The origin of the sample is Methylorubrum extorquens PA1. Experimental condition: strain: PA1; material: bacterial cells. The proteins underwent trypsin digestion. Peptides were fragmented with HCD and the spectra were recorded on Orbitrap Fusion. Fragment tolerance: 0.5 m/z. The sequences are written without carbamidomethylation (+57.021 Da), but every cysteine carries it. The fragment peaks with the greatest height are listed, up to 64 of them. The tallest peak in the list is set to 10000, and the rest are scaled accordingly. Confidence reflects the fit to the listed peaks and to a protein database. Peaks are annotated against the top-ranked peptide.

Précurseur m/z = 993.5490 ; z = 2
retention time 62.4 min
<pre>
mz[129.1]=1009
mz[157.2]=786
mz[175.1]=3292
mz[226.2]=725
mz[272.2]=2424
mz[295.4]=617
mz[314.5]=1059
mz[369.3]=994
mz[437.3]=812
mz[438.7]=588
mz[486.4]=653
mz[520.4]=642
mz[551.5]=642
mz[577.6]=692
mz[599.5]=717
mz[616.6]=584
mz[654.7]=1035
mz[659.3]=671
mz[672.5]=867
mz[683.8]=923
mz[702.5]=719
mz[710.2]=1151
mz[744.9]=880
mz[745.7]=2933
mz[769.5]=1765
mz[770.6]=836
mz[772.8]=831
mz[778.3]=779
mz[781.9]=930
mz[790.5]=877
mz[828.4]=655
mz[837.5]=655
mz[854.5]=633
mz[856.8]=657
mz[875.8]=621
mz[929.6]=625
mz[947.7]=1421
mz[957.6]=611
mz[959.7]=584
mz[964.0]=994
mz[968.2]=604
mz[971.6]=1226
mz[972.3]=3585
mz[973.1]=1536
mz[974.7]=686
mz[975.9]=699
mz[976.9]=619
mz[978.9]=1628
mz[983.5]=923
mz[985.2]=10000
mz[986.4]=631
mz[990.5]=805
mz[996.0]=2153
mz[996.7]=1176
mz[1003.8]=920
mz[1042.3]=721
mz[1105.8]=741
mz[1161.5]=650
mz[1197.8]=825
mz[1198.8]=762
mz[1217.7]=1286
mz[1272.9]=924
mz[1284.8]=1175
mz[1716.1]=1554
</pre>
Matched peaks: 175.1 y(1), 369.3 b(4), 486.4 y(4)-H2O, 599.5 b(11) 2+, 654.7 b(6), 702.5 y(6), 744.9 y(13) 2+, 769.5 b(7), 770.6 b(7) M+1, 854.5 a(8), 1003.8 y(9), 1197.8 b(11), 1198.8 b(11) M+1, 1217.7 y(11), 1284.8 b(12)
Suggested sequence: ALLAERDITTLSPTTVER
Assignment confidence: 99%
Modifications: none
Calculated monoisotopic mass: 1985.0793 Da
Precursor mass error: +2.1 ppm
Matched intensity: 22%
Bonds covered: 8 of 17
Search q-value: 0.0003
Measured neutral mass: 1985.083 Da
Stretches of unproven order: A1-A4, I8-T9, T10-L11, P13-E17